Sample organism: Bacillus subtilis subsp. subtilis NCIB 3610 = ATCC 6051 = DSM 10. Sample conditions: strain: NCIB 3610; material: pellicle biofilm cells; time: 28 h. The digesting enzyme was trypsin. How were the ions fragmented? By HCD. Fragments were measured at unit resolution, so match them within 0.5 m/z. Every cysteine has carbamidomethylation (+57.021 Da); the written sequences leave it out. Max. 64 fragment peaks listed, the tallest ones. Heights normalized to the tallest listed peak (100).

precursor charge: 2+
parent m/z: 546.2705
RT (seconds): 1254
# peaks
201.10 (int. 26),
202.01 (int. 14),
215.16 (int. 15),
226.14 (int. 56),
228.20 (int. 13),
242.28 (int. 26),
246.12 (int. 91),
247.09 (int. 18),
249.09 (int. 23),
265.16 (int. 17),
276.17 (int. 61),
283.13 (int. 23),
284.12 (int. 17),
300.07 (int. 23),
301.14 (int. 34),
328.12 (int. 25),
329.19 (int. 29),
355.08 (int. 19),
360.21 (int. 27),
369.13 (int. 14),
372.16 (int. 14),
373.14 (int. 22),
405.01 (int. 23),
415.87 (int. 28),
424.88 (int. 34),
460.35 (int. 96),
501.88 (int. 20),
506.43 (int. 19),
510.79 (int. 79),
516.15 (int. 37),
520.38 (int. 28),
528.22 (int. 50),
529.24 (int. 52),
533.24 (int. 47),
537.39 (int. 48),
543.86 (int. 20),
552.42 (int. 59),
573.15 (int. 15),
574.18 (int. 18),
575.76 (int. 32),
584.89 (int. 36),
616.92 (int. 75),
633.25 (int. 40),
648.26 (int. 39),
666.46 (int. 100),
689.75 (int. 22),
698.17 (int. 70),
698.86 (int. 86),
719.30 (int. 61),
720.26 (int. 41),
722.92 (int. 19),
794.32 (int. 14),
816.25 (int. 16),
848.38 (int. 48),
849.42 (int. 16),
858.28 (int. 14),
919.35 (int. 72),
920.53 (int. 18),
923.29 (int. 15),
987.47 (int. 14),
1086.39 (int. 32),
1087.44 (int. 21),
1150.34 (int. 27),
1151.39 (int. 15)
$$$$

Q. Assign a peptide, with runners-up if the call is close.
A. ATAEADKETR
Certainty: 99%

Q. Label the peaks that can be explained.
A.
  460.35 y8^2
  510.79 y9^2
  919.35 y8
  276.17 y2
  719.30 y6
  226.14 b3-18
  848.38 y7
  537.39 p-18^2
  533.24 y4
  648.26 y5
  424.88 y7^2
  360.21 y6^2
  405.01 y3
  373.14 b4
  355.08 b4-18
  920.53 y8 iso1
  849.42 y7 iso1
  816.25 b8

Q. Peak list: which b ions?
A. b4 and b8.